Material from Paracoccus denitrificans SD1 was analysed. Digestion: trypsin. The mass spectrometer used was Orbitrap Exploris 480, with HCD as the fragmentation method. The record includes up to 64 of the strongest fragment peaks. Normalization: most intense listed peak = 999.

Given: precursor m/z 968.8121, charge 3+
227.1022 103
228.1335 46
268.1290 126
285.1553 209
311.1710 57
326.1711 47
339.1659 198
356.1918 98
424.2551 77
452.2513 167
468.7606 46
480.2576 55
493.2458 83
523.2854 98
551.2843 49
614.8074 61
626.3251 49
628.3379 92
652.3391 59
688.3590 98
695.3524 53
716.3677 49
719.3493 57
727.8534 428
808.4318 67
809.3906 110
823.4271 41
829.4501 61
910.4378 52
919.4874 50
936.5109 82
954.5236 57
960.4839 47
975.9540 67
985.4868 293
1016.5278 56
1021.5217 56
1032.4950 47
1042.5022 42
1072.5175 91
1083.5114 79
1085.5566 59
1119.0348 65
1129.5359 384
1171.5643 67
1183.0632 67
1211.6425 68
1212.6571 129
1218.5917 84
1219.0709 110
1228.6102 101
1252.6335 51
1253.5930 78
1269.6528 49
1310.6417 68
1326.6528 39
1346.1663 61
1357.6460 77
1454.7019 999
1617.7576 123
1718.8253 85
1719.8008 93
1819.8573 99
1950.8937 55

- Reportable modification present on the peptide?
  No modification to report.

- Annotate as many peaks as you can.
  480.2576 y4 | 688.3590 y6 | 985.4868 y9 | 493.2458 y9^2 | 1072.5175 y10 | 1129.5359 y11 | 1228.6102 y12 | 614.8074 y12^2 | 1357.6460 y13 | 1454.7019 y14 | 727.8534 y14^2 | 1617.7576 y15 | 809.3906 y15^2 | 1718.8253 y16 | 1819.8573 y17 | 910.4378 y17^2 | 1950.8937 y18 | 975.9540 y18^2 | 1032.4950 y19^2 | 1183.0632 y22^2 | 1218.5917 y23^2 | 1310.6417 y25^2 | 285.1553 b3 | 356.1918 b4 | 954.5236 b10 | 1085.5566 b11 | 719.3493 y14-NH3^2 | 268.1290 b3-NH3 | 339.1659 b4-NH3 | 452.2513 b5-NH3 | 523.2854 b6-NH3 | 652.3391 b7-NH3 | 823.4271 b9-H2O | 936.5109 b10-H2O | 1269.6528 b13-H2O | 227.1022 int PE | 228.1335 int GVA | 326.1711 int PEV

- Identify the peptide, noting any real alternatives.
  QGVALAEATLMTTYPEVGSPAEHAAFSR
Reliability: confident, 99%

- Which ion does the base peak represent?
  The peak at m/z 1454.7019 is assigned to y14, which represents the last 14 residues (PEVGSPAEHAAFSR), charge 1+.

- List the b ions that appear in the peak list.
  b3, b4, b10 and b11.